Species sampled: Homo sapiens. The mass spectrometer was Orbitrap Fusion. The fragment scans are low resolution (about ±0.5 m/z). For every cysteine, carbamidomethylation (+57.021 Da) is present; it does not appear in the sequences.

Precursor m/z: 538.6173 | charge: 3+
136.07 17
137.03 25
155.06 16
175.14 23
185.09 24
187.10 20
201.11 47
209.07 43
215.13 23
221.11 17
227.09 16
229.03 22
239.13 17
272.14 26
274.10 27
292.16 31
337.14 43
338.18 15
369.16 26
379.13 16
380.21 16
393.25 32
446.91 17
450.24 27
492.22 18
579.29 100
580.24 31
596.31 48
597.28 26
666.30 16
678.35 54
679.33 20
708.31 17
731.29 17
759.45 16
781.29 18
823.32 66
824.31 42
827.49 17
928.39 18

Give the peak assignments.
137.03 -> y1-H2O, 155.06 -> y1, 209.07 -> b2, 274.10 -> y2-H2O, 292.16 -> y2, 337.14 -> b3, 393.25 -> y3, 450.24 -> b4, 492.22 -> y4, 579.29 -> y5 or b5, 678.35 -> y6, 679.33 -> y6 iso1, 708.31 -> b6, 823.32 -> b7, 824.31 -> b7 iso1

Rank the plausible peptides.
AHQLEEDIVSVTHK[Label:13C(6)15N(2)] [confident]